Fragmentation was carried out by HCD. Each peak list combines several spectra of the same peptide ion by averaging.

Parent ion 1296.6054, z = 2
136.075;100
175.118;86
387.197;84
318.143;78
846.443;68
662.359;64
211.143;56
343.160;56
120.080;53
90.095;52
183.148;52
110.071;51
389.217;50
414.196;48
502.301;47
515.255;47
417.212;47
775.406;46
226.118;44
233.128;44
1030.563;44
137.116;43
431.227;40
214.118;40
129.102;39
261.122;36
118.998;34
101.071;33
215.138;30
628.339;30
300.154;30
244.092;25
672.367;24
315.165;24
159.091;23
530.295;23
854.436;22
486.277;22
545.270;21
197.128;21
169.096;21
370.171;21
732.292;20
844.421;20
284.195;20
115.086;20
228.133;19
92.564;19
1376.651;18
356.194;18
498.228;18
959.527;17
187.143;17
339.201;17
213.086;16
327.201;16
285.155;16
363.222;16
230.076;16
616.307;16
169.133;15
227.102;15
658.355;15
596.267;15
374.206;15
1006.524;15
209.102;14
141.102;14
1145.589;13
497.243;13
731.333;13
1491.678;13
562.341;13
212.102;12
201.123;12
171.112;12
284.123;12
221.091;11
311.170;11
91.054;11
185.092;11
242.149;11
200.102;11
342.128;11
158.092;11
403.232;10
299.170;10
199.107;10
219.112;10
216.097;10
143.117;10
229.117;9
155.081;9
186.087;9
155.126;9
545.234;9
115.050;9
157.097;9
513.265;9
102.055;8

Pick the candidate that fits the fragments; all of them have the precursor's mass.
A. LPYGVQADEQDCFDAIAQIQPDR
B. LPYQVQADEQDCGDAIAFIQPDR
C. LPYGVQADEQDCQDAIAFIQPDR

C, sequence LPYGVQADEQDCQDAIAFIQPDR.

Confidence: 99%
Peaks accounted for: 136.075: imm. Y, 175.118: y_1+, 387.197: y_3+, 318.143: internal PYG, 846.443: y_7+, 211.143: b_2+, 120.080: imm. F, 183.148: a_2+, 389.217: internal FIQ, 414.196: internal VQAD, 502.301: a_5+, 515.255: y_4+, 417.212: internal PYGV, 775.406: y_6+, 1030.563: y_9+, 431.227: b_4+, 101.071: imm. Q, 628.339: y_5+, 300.154: internal DAI, 530.295: b_5+, 545.270: internal PYGVQ, 370.171: y_3-NH3+, 844.421: b_8+, 1376.651: y_12+, 356.194: b_3-H2O+, 498.228: y_4-NH3+, 959.527: y_8+, 339.201: internal IQP, 285.155: internal GVQ, 616.307: internal PYGVQA, 658.355: b_6+, 374.206: b_3+, 1145.589: y_10+, 497.243: y_4-H2O+, 1491.678: y_13+, 158.092: y_1-NH3+, 403.232: a_4+, 299.170: internal VQA, 102.055: imm. E